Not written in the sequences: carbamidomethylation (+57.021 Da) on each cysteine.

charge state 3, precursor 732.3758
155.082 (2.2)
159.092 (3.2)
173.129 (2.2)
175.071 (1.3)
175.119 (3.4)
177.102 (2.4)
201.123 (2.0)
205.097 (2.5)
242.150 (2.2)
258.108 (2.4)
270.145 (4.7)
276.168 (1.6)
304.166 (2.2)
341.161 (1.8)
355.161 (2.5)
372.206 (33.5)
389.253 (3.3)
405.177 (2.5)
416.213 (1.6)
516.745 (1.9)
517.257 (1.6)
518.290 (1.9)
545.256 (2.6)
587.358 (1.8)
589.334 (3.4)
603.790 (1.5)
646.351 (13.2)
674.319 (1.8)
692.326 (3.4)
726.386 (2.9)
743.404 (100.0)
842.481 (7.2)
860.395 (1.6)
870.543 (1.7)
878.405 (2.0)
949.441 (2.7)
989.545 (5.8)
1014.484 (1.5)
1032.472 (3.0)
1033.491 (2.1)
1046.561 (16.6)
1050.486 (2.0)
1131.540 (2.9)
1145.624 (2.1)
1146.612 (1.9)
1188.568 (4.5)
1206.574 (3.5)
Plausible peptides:
* SSIQEFWATVGFVPGAELTR 0.99
Error: -0.1 ppm
Intensity explained: 93%
Precursor neutral mass: 2194.106 Da
Order taken from the database: I3-Q4
Fragment assignments: 155.082 (int PG), 159.092 (imm. W), 173.129 (int SI-CO), 175.071 (b2), 175.119 (y1), 177.102 (int GF-CO), 201.123 (int SI), 205.097 (int GF), 242.150 (int IQ), 258.108 (int QE), 270.145 (b3-H2O), 276.168 (y2), 304.166 (int VGF), 355.161 (int PGAE), 372.206 (y7^2), 389.253 (y3), 405.177 (int QEF), 416.213 (b4), 518.290 (y4), 545.256 (b5), 589.334 (y5), 646.351 (y6), 674.319 (b6-H2O), 692.326 (b6), 743.404 (y7), 842.481 (y8), 860.395 (b7-H2O), 878.405 (b7), 949.441 (b8), 989.545 (y9), 1032.472 (b9-H2O), 1046.561 (y10), 1050.486 (b9), 1131.540 (b10-H2O), 1145.624 (y11), 1188.568 (b11-H2O), 1206.574 (b11)

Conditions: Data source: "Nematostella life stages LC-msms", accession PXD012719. The sample under study is from Nematostella vectensis. The proteins underwent trypsin digestion. Mass spectrometer: Q Exactive. Fragmentation method: HCD.